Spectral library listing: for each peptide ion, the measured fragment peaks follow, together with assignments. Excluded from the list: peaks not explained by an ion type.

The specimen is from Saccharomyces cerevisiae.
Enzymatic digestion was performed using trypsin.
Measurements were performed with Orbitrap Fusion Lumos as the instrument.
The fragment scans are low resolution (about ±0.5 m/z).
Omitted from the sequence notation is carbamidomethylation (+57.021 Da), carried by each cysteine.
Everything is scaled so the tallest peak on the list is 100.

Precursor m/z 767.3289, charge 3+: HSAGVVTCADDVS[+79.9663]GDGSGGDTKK
129.0,68 = y1-H2O
225.2,69 = b2
326.7,59 = b7++
376.2,42 = y3
452.1,100 = b5
551.2,69 = b6
605.2,70 = y6
634.3,31 = b7-H2O
749.3,62 = y8
776.2,44 = b15++
812.4,33 = b8
864.3,37 = y9
921.4,56 = y10
1113.4,76 = b11
Estimated confidence: 98%

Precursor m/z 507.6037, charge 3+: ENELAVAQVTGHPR
226.1,42 = b2-H2O
272.2,37 = y2
284.3,25 = y5++
355.1,38 = b3-H2O or b7-H2O++
373.3,22 = b3
409.3,38 = y3
433.2,26 = y8++
458.2,29 = a4
466.3,43 = y4
567.3,100 = y5
666.4,76 = y6
794.4,21 = y7
865.5,55 = y8
866.4,23 = y8 13C
Estimated confidence: 99%

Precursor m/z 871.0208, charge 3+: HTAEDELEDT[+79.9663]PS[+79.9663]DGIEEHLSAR
175.2,60 = y1
239.1,81 = b2
292.2,46 = b3-H2O or y5++
333.1,47 = y3
446.3,60 = y4
583.3,60 = y5
683.3,55 = b6
712.4,40 = y6
841.5,100 = y7
842.4,48 = y7 13C
1011.7,57 = y9
1123.4,43 = b10-H3PO4
Estimated confidence: 99%